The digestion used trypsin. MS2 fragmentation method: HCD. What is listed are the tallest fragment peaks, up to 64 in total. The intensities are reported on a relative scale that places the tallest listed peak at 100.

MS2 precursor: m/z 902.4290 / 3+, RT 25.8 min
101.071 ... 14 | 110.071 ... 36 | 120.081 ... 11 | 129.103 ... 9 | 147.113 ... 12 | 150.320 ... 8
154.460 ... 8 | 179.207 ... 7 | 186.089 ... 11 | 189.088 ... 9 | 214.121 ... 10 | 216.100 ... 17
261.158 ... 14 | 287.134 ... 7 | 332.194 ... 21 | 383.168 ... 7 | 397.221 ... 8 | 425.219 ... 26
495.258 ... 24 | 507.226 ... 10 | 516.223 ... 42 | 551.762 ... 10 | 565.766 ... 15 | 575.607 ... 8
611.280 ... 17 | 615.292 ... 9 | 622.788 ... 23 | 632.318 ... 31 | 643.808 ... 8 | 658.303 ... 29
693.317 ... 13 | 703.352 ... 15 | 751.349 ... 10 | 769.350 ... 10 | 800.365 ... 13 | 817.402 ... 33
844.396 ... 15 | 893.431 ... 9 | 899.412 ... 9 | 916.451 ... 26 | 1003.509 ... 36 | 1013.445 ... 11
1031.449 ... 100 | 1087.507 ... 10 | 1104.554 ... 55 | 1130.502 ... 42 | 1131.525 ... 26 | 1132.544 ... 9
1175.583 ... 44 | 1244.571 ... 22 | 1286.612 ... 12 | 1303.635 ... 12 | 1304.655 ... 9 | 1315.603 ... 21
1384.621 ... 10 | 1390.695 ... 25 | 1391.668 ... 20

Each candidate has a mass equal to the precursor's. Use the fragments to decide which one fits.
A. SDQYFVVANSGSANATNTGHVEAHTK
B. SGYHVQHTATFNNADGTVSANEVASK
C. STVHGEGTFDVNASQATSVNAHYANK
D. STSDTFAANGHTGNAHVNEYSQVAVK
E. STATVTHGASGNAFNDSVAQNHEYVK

Answer: C, STVHGEGTFDVNASQATSVNAHYANK. Matches among the b and y ions: 1 for A, 2 for B, 25 for C, 2 for D and 2 for E.

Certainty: very high, 99%
Peak identities: 147.11: y1+; 261.16: y2+; 332.19: y3+; 495.26: y4+; 632.32: y5+; 703.35: y6+; 817.40: y7+; 916.45: y8+; 1003.51: y9+; 1104.55: y10+; 1175.58: y11+; 1303.64: y12+; 1390.70: y13+; 189.09: b2+; 425.22: b4+; 611.28: b6+; 769.35: b8+; 1031.45: b10+; 516.22: b10++; 1130.50: b11+; 565.77: b11++; 1244.57: b12+; 622.79: b12++; 1315.60: b13+; 658.30: b13++; 129.10: y1-H2O+; 615.29: y5-NH3+; 800.37: y7-NH3+; 1087.51: y10-NH3+; 1286.61: y12-NH3+; 643.81: y12-NH3++; 751.35: b8-H2O+; 1013.45: b10-H2O+; 507.23: b10-H2O++; 1384.62: b14-H2O+; 693.32: b14-NH3++; 397.22: a4+; 186.09: int(NA); 214.12: int(VN); 216.10: int(SQ); 287.13: int(ASQ); 101.07: immonium Q; 110.07: immonium H; 120.08: immonium F